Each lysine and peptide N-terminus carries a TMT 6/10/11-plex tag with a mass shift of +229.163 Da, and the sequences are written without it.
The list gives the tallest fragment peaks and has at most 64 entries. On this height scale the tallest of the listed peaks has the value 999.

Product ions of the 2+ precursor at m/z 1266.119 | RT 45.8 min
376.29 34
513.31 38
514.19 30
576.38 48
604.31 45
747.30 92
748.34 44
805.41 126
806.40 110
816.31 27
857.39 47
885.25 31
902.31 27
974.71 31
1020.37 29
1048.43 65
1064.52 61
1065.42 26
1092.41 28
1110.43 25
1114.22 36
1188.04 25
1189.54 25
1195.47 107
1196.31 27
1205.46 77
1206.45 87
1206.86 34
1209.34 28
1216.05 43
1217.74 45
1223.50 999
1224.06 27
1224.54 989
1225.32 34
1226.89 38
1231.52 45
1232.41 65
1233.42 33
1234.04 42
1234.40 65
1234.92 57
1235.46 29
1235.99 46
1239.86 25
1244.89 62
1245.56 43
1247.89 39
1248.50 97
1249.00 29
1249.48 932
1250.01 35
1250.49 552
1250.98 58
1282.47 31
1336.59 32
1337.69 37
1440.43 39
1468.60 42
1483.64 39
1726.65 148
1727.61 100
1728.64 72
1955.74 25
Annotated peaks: 376.29 = y1, 513.31 = b3, 576.38 = y3, 805.41 = y6, 857.39 = a9, 885.25 = b9, 1020.37 = a10, 1048.43 = b10, 1064.52 = y9, 1065.42 = y9 iso1, 1195.47 = b11, 1196.31 = b11 iso1, 1231.52 = y11-H2O, 1249.48 = y11, 1282.47 = b12, 1336.59 = y12, 1483.64 = y13, 1726.65 = b17, 1727.61 = b17 iso1, 1955.74 = b20
Proposed peptide: GPEGGGGGSYFSGQGSDTGASLK [very likely]
Formula: C102[13C]8H169N27[15N]2O39 | Monoisotopic mass: 2530.2342 Da | Intensity explained: 31% | Backbone bonds with an ion: 9 of 22 | Species: Homo sapiens | Neutral mass: 2530.223 Da

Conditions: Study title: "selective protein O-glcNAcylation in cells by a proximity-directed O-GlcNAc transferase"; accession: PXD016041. The material is from Homo sapiens. The study tests whether fusing a nanobody (against GFP or the EPEA tag) to a truncated O-GlcNAc transferase, OGT(4), directs O-GlcNAc onto selected target proteins in human cells without broadly changing global O-GlcNAc levels. Chemical proteomics and glycoproteomics compare nanobody-OGT(4) with global O-GlcNAc elevation. Proteolysis: trypsin. Tandem mass spectra were obtained on LTQ Orbitrap by means of CID fragmentation. Expect fragment mass errors of up to 0.5 m/z.